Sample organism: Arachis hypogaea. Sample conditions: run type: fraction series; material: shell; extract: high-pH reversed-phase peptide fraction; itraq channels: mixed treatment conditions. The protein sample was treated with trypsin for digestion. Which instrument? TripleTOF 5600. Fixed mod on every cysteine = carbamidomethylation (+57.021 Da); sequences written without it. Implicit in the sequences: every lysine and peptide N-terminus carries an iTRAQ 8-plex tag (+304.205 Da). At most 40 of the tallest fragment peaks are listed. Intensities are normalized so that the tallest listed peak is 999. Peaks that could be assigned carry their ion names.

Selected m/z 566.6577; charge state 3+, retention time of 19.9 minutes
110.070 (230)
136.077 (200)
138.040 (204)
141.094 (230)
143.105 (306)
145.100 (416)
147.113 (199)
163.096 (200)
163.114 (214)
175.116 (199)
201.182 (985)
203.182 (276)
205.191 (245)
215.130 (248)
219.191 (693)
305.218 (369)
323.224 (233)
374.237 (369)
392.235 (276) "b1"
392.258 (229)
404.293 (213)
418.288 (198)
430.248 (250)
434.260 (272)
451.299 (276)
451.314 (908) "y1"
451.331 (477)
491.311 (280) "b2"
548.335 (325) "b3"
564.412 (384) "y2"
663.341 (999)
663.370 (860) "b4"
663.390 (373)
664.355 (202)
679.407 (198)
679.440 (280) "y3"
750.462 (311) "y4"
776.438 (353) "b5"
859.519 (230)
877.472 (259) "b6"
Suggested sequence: SVGDLTAADLK
Chance of being right: 99%
Mods: only the fixed ones | Chemical formula: C60[13C]14H128N18[15N]2O24 | Calculated mass: 1696.9821 Da | Error: -18.1 ppm | Matched intensity: 30% | Backbone bonds with an ion: 10 of 10 | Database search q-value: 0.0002 | Measured neutral mass: 1696.951 Da